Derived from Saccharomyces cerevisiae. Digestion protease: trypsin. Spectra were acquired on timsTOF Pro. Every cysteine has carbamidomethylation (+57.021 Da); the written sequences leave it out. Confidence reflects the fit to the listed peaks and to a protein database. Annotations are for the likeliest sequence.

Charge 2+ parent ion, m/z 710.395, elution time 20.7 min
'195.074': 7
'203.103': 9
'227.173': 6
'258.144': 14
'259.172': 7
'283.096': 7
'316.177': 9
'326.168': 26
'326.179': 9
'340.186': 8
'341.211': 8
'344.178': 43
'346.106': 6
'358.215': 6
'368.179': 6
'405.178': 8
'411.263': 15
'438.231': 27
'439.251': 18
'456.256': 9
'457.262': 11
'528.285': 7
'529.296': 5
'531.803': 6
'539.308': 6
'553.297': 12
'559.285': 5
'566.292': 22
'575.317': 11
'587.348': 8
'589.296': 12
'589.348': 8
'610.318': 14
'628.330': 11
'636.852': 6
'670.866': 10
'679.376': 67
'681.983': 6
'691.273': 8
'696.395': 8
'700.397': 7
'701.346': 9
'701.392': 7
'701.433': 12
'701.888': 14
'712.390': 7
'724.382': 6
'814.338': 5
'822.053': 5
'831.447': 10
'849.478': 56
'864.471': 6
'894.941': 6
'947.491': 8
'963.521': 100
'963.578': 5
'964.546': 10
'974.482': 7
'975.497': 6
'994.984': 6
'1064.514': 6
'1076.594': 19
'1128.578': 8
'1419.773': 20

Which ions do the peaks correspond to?
203.103 -> a2, 227.173 -> internal LL, 258.144 -> y2-NH3, 326.168 -> b3-H2O, 344.178 -> b3, 438.231 -> y3, 439.251 -> b4-H2O, 457.262 -> b4, 553.297 -> b5-H2O, 566.292 -> y4, 610.318 -> b6-H2O, 628.330 -> b6, 679.376 -> y5, 701.392 -> parent-H2O(2+), 701.888 -> parent-NH3(2+), 724.382 -> b7-NH3, 849.478 -> y7, 963.521 -> y8, 964.546 -> b9-H2O, 1076.594 -> y9, 1128.578 -> b10-NH3, 1419.773 -> parent

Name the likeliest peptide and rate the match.
ETLLNGILQYQK, 99%